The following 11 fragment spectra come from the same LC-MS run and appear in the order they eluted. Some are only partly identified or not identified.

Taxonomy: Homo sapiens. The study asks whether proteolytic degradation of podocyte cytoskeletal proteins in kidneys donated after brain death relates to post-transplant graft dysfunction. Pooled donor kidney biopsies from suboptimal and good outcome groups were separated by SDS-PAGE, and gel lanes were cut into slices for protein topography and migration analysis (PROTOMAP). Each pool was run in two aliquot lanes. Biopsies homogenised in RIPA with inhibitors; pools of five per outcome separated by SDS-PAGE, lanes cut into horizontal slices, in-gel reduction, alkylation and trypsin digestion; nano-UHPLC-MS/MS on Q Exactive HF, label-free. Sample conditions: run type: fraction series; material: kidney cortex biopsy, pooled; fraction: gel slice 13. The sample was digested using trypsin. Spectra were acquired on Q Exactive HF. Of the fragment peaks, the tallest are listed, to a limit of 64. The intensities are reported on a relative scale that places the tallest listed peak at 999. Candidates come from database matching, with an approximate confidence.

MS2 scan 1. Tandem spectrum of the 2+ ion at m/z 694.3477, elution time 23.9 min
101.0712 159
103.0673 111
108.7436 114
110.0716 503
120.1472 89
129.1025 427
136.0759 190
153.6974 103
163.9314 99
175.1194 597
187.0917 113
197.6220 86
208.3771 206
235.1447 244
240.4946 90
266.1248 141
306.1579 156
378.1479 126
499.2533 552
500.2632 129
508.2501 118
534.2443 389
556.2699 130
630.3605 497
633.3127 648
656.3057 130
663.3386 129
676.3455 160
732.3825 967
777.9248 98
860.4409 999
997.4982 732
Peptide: VYQHQVVANC(+71.04)R, probability 0.70; else something unlisted, probability 0.30
Assignments:
immonium Q: 101.0712
immonium H: 110.0716
immonium Y: 136.0759
y1: 175.1194
a2: 235.1447
int(QH): 266.1248
y8^2: 499.2533
y4: 534.2443
y5: 633.3127
y6: 732.3825
y7: 860.4409
y8: 997.4982

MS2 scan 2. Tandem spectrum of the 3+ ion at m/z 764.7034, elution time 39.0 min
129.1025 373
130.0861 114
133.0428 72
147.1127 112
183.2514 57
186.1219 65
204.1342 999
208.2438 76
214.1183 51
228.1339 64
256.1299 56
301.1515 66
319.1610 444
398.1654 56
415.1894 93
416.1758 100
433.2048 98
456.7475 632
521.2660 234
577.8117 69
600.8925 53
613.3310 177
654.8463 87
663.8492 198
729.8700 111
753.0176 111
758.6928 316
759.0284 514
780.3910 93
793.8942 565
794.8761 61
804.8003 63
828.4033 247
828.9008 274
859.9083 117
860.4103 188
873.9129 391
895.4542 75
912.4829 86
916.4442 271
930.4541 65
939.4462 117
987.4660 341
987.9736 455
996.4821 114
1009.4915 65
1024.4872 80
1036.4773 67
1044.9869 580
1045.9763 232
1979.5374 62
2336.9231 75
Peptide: IIREREDEIATMEC(+57.02)INN(+0.98)GK, probability 0.99
Formula: C93H158N28O35S2; Precursor error: -0.1 ppm; Species: Homo sapiens
Assignments:
y1-H2O: 129.1025
y1-NH3: 130.0861
immonium C(cam): 133.0428
y1: 147.1127
y2-H2O: 186.1219
y2: 204.1342
int(IN): 228.1339
y3-H2O: 301.1515
y3: 319.1610
y4-NH3: 416.1758
y4: 433.2048
b7^2: 456.7475
b8^2: 521.2660
b9^2: 577.8117
b10^2: 613.3310
b11-H2O^2: 654.8463
b11^2: 663.8492
parent-H2O^3: 758.6928
parent-NH3^3: 759.0284
b13^2: 793.8942
b14^2: 873.9129
b7-NH3: 895.4542
b7: 912.4829
b15^2: 930.4541
b16^2: 987.4660
b16^2 M+1: 987.9736
b17-NH3^2: 1036.4773
b17^2: 1044.9869

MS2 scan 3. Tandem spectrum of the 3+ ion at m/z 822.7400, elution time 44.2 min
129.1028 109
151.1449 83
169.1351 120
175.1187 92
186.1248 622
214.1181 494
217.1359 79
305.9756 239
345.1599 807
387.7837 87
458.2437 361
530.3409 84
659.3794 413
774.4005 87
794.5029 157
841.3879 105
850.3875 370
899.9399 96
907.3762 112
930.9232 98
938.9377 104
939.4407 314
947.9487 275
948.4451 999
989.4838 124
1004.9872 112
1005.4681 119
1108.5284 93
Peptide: NVMLLPVGSADDGAHSQN(+0.98)EKLNR, probability 0.80; else something unlisted, probability 0.20
Assignments:
y1: 175.1187
a2: 186.1248
b2: 214.1181
b3: 345.1599
b4: 458.2437
y4: 530.3409
y5: 659.3794
y6: 774.4005
y16-H2O^2: 841.3879
y16^2: 850.3875
y18-H2O^2: 939.4407
y18^2: 948.4451
y19^2: 1004.9872

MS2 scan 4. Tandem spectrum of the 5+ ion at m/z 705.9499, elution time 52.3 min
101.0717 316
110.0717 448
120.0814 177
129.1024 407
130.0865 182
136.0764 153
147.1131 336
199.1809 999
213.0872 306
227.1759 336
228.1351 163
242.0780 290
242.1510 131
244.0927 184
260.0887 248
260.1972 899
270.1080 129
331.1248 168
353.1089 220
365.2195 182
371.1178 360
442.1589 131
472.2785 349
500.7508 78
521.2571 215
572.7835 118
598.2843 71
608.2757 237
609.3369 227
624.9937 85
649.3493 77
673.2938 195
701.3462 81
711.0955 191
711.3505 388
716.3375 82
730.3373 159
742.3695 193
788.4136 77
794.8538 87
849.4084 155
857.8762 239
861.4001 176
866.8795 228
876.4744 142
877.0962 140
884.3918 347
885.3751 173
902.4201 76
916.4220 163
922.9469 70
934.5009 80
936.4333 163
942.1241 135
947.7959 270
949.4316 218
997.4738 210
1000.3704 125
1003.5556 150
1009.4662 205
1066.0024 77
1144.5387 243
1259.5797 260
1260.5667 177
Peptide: LLQDSGAPDGTLNIIHGQHEAVN(+0.98)FIC(+57.02)DHPDIK, probability 0.90
Formula: C153H237N43O51S; Precursor error: +3.9 ppm; Species: Homo sapiens
Assignments:
immonium Q: 101.0717
immonium H: 110.0717
immonium F: 120.0814
y1-H2O: 129.1024
y1-NH3: 130.0865
y1: 147.1131
a2: 199.1809
int(PD): 213.0872
b2: 227.1759
int(LN): 228.1351
int(DSG-H2O): 242.0780
int(LQ): 242.1510
int(QD): 244.0927
int(DSG): 260.0887
y2: 260.1972
int(PDG): 270.1080
int(QDS): 331.1248
y4: 472.2785
y9^2: 572.7835
int(PDGTLN): 598.2843
y5: 609.3369
y23^3: 877.0962
y7: 884.3918
b10-H2O: 936.4333
y25^3: 947.7959
y8: 997.4738
y17^2: 1009.4662
y18^2: 1066.0024
y9: 1144.5387
y10: 1259.5797

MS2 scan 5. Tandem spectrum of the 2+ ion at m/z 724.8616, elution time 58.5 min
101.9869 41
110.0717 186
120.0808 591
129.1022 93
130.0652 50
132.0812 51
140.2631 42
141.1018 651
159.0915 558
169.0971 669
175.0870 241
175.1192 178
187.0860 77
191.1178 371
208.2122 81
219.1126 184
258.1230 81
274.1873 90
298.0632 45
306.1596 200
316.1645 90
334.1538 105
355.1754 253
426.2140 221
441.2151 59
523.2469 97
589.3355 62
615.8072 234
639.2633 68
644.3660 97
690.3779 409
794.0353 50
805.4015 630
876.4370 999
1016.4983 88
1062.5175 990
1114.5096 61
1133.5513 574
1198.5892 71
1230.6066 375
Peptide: AFPAWADTSVLS(+27.99)R, probability 0.45; else AFPAWADTS(+27.99)VLSR, probability 0.40; else something unlisted, probability 0.15
The fragments leave the site open.
Species: Homo sapiens
Assignments (best match):
immonium F: 120.0808
int(PA-CO): 141.1018
immonium W: 159.0915
int(PA): 169.0971
y1: 175.1192
a2: 191.1178
b2: 219.1126
int(AW): 258.1230
b3: 316.1645
int(PAW): 355.1754
int(PAWA): 426.2140
y9-NH3^2: 523.2469
y5: 589.3355
y11^2: 615.8072
y6: 690.3779
y7: 805.4015
y8: 876.4370
y9: 1062.5175
y10: 1133.5513
y11: 1230.6066

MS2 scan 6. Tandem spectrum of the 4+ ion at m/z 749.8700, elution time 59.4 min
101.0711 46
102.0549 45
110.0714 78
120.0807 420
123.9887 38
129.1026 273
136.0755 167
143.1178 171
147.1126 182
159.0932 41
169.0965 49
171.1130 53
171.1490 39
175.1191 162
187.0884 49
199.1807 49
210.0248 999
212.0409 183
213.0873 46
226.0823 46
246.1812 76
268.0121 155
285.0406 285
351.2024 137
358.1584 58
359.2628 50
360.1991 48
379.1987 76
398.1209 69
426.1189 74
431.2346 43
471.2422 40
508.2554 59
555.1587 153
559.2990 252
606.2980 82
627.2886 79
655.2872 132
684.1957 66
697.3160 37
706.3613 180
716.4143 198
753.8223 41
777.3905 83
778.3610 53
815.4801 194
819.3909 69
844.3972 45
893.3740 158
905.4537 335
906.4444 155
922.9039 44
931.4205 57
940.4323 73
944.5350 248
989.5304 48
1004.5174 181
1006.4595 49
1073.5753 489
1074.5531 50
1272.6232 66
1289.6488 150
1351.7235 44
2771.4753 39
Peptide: N(+0.98)HGVVM(+15.99)PDANKENTLNQLVGAAFGAAGQR, probability 0.85; else something unlisted, probability 0.15
Formula: C126H202N40O43S; Precursor error: -2.0 ppm; Species: Homo sapiens
Assignments:
immonium Q: 101.0711
immonium E: 102.0549
immonium H: 110.0714
immonium F: 120.0807
y1: 175.1191
y3: 360.1991
y4: 431.2346
b5: 508.2554
y6: 559.2990
b17^3: 627.2886
b6: 655.2872
y7: 706.3613
b14-H2O^2: 753.8223
y8: 777.3905
b15^2: 819.3909
y10: 905.4537
b17-H2O^2: 931.4205
b17^2: 940.4323
y11: 1004.5174

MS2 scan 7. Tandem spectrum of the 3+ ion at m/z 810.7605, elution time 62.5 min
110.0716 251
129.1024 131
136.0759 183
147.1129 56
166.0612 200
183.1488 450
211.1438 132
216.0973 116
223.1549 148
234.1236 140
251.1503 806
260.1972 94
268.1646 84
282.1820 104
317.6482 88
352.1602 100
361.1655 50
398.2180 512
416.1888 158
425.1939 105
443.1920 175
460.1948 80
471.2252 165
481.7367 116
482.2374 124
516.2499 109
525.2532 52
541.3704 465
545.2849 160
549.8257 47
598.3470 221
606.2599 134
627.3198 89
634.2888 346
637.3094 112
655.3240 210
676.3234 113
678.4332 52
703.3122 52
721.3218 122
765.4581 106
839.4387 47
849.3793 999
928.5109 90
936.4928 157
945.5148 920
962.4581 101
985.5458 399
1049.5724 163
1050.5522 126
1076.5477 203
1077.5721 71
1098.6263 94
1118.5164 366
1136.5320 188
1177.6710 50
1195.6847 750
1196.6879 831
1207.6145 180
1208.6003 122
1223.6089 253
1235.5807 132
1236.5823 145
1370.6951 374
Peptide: M(+15.99)LD(-18.01)LYSQISSVPIGYSHPALLK, probability 0.85; else something unlisted, probability 0.15
Formula: C112H176N26O32S; Precursor error: -2.8 ppm; Species: Homo sapiens
Assignments:
immonium H: 110.0716
y1-H2O: 129.1024
immonium Y: 136.0759
y1: 147.1129
y2: 260.1972
int(PIG): 268.1646
int(PAL): 282.1820
b4: 471.2252
y5: 541.3704
y10^2: 549.8257
y11^2: 598.3470
b5: 634.2888
int(PIGYSH): 655.3240
y6: 678.4332
b6-H2O: 703.3122
b6: 721.3218
y7: 765.4581
b7: 849.3793
y8: 928.5109
b8: 962.4581
y9: 985.5458
y10: 1098.6263
b10-H2O: 1118.5164
b10: 1136.5320
y11-H2O: 1177.6710
y11: 1195.6847
y11 M+1: 1196.6879
b11: 1235.5807
b11 M+1: 1236.5823

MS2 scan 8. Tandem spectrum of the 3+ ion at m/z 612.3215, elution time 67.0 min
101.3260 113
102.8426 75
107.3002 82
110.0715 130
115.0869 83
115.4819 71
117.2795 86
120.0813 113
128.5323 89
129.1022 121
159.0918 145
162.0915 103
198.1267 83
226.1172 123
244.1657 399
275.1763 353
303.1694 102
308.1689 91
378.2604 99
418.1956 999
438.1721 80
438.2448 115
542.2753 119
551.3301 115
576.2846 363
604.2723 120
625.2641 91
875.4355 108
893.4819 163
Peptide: (+26.02)-LYDWIPQNDLLGHPK, probability 0.90
Precursor error: +0.7 ppm; Species: Homo sapiens
Assignments:
immonium H: 110.0715
y1-H2O: 129.1022
immonium W: 159.0918
int(PQ): 226.1172
y2: 244.1657
a2: 275.1763
b2: 303.1694
int(LGH): 308.1689
b3: 418.1956
y4: 438.2448
y5: 551.3301
b4: 604.2723
y8: 893.4819

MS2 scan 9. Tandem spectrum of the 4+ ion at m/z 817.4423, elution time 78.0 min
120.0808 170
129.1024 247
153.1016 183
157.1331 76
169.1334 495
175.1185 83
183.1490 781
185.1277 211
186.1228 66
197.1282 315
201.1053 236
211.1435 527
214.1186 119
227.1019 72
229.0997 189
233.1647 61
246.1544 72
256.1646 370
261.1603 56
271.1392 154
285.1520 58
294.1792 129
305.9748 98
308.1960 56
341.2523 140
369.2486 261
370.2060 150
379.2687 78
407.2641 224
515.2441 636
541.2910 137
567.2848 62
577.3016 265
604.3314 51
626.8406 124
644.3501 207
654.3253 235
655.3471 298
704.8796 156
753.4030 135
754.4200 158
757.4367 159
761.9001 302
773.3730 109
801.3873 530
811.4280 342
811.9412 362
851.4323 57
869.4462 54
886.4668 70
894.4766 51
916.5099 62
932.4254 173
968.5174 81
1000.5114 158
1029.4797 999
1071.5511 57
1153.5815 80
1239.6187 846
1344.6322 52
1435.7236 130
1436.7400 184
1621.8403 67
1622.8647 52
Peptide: (+42.01)-KYAHLVDVGQVGVNVPIPVPLPMFSFTGSR, probability 0.35; else something unlisted, probability 0.65
Assignments:
immonium F: 120.0808
int(VP-CO): 169.1334
y1: 175.1185
int(PI-CO): 183.1490
int(VN-CO): 186.1228
int(VP): 197.1282
int(PM-CO): 201.1053
int(PI): 211.1435
int(VN): 214.1186
int(PM): 229.0997
int(VGV): 256.1646
int(GVN): 271.1392
int(VGQ): 285.1520
int(PVP): 294.1792
int(PIP): 308.1960
int(VGVN): 370.2060
int(VPIP): 407.2641
y9^2: 515.2441
b15^3: 541.2910
y5: 567.2848
b10^2: 577.3016
b11^2: 626.8406
y6: 654.3253
b5: 655.3471
b13^2: 704.8796
b6: 754.4200
b14^2: 761.9001
y7: 801.3873
b15^2: 811.4280
b7-H2O: 851.4323
b7: 869.4462
b17^2: 916.5099
y8: 932.4254
b8: 968.5174
y9: 1029.4797
b10: 1153.5815
y11: 1239.6187
y13: 1435.7236
b15: 1621.8403

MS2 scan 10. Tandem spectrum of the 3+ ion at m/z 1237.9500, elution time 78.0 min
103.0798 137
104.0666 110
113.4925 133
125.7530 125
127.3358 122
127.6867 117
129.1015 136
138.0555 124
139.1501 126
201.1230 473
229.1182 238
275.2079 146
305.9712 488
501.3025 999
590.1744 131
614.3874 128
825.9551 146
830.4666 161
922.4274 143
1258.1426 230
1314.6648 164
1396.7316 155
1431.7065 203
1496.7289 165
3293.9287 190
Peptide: DLSQEFEAYINASGEHGIVVFSLGSMVSEIPEKK isolated at M+1, probability 0.55; else something unlisted, probability 0.45
Assignments:
y1-H2O: 129.1015
a2: 201.1230
b2: 229.1182
y2: 275.2079
y4: 501.3025
y5: 614.3874
y7: 830.4666
y24^2: 1258.1426

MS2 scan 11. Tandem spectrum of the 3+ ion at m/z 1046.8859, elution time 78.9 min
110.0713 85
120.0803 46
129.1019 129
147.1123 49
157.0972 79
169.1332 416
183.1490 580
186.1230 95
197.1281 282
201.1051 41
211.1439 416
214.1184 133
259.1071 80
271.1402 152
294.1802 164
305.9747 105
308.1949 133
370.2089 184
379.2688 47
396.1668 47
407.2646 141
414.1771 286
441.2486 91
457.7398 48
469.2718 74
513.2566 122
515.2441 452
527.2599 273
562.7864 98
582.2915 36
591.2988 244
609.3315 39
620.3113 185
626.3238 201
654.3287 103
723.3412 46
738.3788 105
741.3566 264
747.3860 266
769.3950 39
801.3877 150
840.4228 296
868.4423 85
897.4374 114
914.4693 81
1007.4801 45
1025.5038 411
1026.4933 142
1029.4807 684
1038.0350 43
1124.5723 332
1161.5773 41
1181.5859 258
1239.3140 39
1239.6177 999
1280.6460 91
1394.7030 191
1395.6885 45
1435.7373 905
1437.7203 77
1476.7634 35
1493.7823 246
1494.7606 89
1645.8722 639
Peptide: (+42.01)-YAHLVDVGQVGVNVPIPVPLPMFSFTGSR, probability 0.75; else something unlisted, probability 0.25
Assignments:
immonium H: 110.0713
immonium F: 120.0803
int(VG-CO): 129.1019
int(VG): 157.0972
int(VP-CO): 169.1332
int(PI-CO): 183.1490
int(VN-CO): 186.1230
int(VP): 197.1281
int(PI): 211.1439
int(VN): 214.1184
b2-H2O: 259.1071
int(GVN): 271.1402
int(PVP): 294.1802
int(PIP): 308.1949
int(VGVN): 370.2089
b3-H2O: 396.1668
int(VPIP): 407.2646
b3: 414.1771
b9^2: 513.2566
y9^2: 515.2441
b4: 527.2599
b10^2: 562.7864
b11-H2O^2: 582.2915
b11^2: 591.2988
y11^2: 620.3113
b5: 626.3238
b6-H2O: 723.3412
b14-H2O^2: 738.3788
b6: 741.3566
b14^2: 747.3860
y7: 801.3877
b7: 840.4228
b8: 897.4374
b9: 1025.5038
y9: 1029.4807
b10: 1124.5723
b11: 1181.5859
y11: 1239.6177
b13: 1394.7030
y13: 1435.7373
b14: 1493.7823
y15: 1645.8722